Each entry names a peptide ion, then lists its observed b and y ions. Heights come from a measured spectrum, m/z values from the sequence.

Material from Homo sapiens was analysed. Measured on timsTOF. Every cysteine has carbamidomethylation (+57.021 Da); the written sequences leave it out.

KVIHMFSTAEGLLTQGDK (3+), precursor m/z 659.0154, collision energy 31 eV
831.46: 100 [y8+]; 661.35: 91 [y6+]; 572.79: 79 [b10++]; 944.50: 72 [b8+]; 472.75: 65 [b8++]
548.27: 64 [y5+]; 378.71: 58 [b6++]; 601.31: 56 [b11++]; 609.35: 56 [b5+]; 478.31: 45 [b4+]
516.27: 45 [y10++]; 764.91: 45 [b14++]; 774.44: 43 [y7+]; 447.22: 41 [y4+]; 960.50: 41 [y9+]
1031.54: 38 [y10+]; 422.23: 36 [b7++]; 262.14: 34 [y2+]; 1015.54: 32 [b9+]; 843.45: 28 [b7+]
1201.60: 7 [b11+]

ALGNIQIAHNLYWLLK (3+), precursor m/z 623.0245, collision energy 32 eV
373.28: 100 [y3+]; 813.46: 99 [y13++]; 579.33: 86 [y9++]; 841.97: 78 [y14++]; 1157.65: 75 [y9+]
898.51: 56 [y15++]; 699.90: 45 [y11++]; 1086.61: 40 [y8+]; 1270.73: 27 [y10+]

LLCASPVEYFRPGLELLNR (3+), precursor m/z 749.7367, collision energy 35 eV
851.97: 100 [y14++]; 689.39: 78 [y11++]; 545.28: 71 [b5+]; 803.44: 63 [y13++]; 870.44: 63 [b8+]
931.00: 63 [y16++]; 895.48: 56 [y15++]; 1011.02: 53 [y17++]; 402.25: 42 [y3+]; 387.21: 38 [b3+]
1067.56: 34 [y18++]; 753.91: 32 [y12++]; 1033.50: 26 [b9+]; 458.24: 16 [b4+]

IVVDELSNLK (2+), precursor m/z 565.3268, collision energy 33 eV
556.30: 100 [b5+]; 917.49: 64 [y8+]; 818.43: 61 [y7+]; 374.24: 51 [y3+]; 461.27: 50 [y4+]
1016.56: 42 [y9+]; 870.46: 22 [b8+]; 703.40: 11 [y6+]

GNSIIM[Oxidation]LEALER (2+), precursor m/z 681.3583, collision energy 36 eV
372.19: 100 [b4+]; 730.41: 100 [y6+]; 877.44: 100 [y7+]; 488.28: 93 [y4+]; 745.39: 87 [b7+]
617.33: 71 [y5+]; 1103.61: 70 [y9+]; 485.27: 64 [b5+]; 990.53: 46 [y8+]; 632.31: 44 [b6+]

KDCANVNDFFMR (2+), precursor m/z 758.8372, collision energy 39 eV
600.30: 100 [y4+]; 688.31: 41 [b6+]; 928.43: 37 [y7+]; 453.23: 26 [y3+]; 1064.45: 26 [b9+]
829.37: 25 [y6+]; 917.38: 24 [b8+]; 715.32: 19 [y5+]; 1273.55: 19 [y10+]; 475.20: 11 [b4+]
1113.51: 11 [y9+]; 1388.57: 9 [y11+]; 589.24: 8 [b5+]; 1342.56: 7 [b11+]; 1042.48: 7 [y8+]
802.35: 6 [b7+]